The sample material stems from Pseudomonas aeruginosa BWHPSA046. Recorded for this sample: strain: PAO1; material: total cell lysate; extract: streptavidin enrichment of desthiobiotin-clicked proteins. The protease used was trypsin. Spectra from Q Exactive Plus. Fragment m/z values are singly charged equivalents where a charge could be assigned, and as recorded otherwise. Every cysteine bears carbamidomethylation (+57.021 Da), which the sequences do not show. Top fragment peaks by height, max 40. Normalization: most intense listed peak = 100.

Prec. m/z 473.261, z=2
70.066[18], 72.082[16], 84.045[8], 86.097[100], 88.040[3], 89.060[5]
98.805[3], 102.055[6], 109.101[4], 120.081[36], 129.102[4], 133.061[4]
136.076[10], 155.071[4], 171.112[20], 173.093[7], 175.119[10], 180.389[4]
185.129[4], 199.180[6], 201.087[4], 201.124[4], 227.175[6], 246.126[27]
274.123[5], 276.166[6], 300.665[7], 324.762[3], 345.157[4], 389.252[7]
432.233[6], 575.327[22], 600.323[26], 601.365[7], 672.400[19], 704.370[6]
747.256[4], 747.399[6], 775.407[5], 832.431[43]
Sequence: LGAEWLTR
Match confidence: 0.99
Modified residues: none
Calculated mass: 944.5080 Da
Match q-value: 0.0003
Order not fixed by the main ion series: none
Peaks accounted for:
84.045	immonium E-H2O
86.097	immonium L/I
102.055	immonium E
171.112	b2
173.093	internal-AE-CO
175.119	y1
201.087	internal-AE
276.166	y2
389.252	y3
575.327	y4
704.370	y5
775.407	y6
832.431	y7